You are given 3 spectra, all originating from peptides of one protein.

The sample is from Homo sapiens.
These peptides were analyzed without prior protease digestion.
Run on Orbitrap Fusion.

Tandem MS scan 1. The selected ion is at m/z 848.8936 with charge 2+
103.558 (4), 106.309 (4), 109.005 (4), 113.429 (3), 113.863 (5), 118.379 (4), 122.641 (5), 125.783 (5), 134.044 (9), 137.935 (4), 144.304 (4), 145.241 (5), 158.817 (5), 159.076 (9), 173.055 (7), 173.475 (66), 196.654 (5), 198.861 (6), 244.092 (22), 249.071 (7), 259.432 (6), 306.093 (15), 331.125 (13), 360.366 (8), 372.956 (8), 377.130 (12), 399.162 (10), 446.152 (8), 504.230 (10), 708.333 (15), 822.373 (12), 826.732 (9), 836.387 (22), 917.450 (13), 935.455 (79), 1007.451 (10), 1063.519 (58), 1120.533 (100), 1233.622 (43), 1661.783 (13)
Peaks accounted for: 134.044: y1 +D; 249.071: y2 +D; 306.093: y3 +G; 377.130: y4 +A; 708.333: b7; 836.387: b9 +AG; 935.455: b10 +V; 1063.519: b11 +Q; 1120.533: b12 +G; 1233.622: b13 +L; 446.152: y5-18; 917.450: b10-18; 159.076: internal SA; 173.055: internal GD; 244.092: internal AGD; 331.125: internal SAGD
What it could be:
* LPGSHSEAGVQGLSAGDD | 0.99

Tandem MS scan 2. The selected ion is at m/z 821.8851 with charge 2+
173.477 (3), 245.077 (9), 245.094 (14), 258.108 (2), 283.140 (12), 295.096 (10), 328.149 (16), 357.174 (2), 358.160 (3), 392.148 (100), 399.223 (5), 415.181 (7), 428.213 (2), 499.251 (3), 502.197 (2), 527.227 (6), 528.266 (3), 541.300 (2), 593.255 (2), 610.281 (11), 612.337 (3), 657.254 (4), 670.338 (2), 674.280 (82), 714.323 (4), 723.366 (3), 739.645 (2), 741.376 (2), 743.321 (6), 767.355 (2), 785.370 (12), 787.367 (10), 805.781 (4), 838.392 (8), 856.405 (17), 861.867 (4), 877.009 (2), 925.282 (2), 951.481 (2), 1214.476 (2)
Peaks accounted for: 295.096: y2 +M(ox)E; 392.148: y3 +P; 674.280: y6 +PGQ; 787.367: y7 +L; 245.077: b2 +DE; 358.160: b3 +I; 415.181: b4 +G; 528.266: b5 +L; 714.323: b7 +DA; 785.370: b8 +A; 856.405: b9 +A; 328.149: y3-64; 502.197: y4-18; 610.281: y6-64; 657.254: y6-17; 723.366: y7-64; 767.355: b8-18; 838.392: b9-18; 951.481: b10-18; 245.094: internal PM(ox); 258.108: internal DAA; 283.140: internal PGQ; 357.174: internal GLDA; 399.223: internal IGLD; 527.227: internal PGQPM(ox)
What it could be:
* DEIGLDAAALPGQPM(ox)E | 0.99

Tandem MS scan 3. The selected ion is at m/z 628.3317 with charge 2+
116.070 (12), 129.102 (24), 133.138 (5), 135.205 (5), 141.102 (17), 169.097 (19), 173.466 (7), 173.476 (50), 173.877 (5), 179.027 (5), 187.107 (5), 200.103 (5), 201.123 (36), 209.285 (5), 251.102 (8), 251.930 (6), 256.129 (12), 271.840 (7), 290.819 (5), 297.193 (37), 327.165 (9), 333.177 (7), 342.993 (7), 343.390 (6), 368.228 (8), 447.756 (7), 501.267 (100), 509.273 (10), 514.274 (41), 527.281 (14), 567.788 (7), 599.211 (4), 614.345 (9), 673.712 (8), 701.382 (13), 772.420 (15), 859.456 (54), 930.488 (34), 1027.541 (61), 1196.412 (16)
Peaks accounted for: 333.177: y3 +KAD; 501.267: y5 +PA; 614.345: y6 +L; 701.382: y7 +S; 772.420: y8 +A; 859.456: y9 +S; 930.488: y10 +A; 1027.541: y11 +P; 514.274: y11^2+; 201.123: a2; 141.102: internal PA-28; 169.097: internal PA; 256.129: internal PAS; 297.193: internal PAK; 327.165: internal PASA; 368.228: internal PAKA; 527.281: internal PASASL
What it could be:
* DLPASASLPAKAD | 0.99

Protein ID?
Amino acid transporter heavy chain SLC3A2 (SLC3A2, P08195).

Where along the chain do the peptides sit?
LPGSHSEAGVQGLSAGDD (19-36), DEIGLDAAALPGQPME (470-485), DLPASASLPAKAD (582-594).

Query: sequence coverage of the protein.
They cover 7% of the protein, 47 of its 630 residues.